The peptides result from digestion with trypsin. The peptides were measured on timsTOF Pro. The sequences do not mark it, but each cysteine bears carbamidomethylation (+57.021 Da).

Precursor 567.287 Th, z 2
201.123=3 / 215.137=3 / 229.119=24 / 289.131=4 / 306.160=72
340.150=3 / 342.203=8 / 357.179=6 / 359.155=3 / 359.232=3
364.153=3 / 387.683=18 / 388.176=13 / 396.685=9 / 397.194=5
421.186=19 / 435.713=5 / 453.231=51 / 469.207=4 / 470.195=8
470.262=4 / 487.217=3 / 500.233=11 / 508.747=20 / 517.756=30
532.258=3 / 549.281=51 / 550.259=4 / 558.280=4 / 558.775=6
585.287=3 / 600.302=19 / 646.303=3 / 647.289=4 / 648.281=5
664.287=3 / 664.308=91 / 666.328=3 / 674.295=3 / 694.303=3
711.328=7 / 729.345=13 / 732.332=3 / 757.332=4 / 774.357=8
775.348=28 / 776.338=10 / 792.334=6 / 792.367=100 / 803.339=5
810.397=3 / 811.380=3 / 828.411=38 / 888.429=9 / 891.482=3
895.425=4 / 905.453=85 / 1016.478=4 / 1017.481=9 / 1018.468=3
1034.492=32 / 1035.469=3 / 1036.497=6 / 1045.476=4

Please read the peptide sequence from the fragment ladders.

A neutral mass of 1132.559 Da follows from the precursor at m/z 567.287 with charge 2+.

The y series is read from the C-terminus and starts from water plus a proton (19.018):
y2 306.160: +287.142 = perhaps M + R, or T + W (order unknown)
y3 421.186: +115.026 = D
y4 549.281: +128.095 = K
y5 664.308: +115.027 = D
y6 792.367: +128.059 = Q
y7 905.453: +113.086 = L/I
y8 1034.492: +129.039 = E
Intact peptide (MH+) less the final y ion: 99.07 = V

b ladder from the N-terminus, baseline proton = 1.007:
b2 229.119: +228.112 = perhaps D + L/I, or E + V, or M + P (order unknown)
b3 342.203: +113.084 = L/I
b4 470.262: +128.059 = Q
b5 585.287: +115.025 = D
b7 828.411: +243.124 = perhaps D + K, or R + S (order unknown)
(MH+ - H2O) less the final b ion: 287.15 = perhaps M + R, or T + W (order unknown)

Putting the steps together: VELQDKD(287.142 Da). This is not a full sequence. L stands for leucine or isoleucine, which have the same mass.

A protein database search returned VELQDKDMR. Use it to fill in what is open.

MR weighs 287.142, for the gap of 287.142.
The peptide's calculated mass is 1132.555 Da.

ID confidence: 99%
Peak assignments: {"a2": 201.123, "b2": 229.119, "y2-NH3": 289.131, "y2": 306.160, "b3": 342.203, "LQD internal": 357.179, "DKD internal": 359.155, "y6-H2O^2": 387.683, "y6-NH3^2": 388.176, "y6^2": 396.685, "y3": 421.186, "y7^2": 453.231, "b4": 470.262, "QDKD internal": 487.217, "y8-H2O^2": 508.747, "y8^2": 517.756, "y4-NH3": 532.258, "y4": 549.281, "precursor-H2O^2": 558.280, "precursor-NH3^2": 558.775, "b5": 585.287, "y5-H2O": 646.303, "y5-NH3": 647.289, "y5": 664.308, "y6-H2O": 774.357, "y6-NH3": 775.348, "y6": 792.367, "b7-H2O": 810.397, "b7-NH3": 811.380, "b7": 828.411, "y7-NH3": 888.429, "y7": 905.453, "y8-H2O": 1016.478, "y8": 1034.492}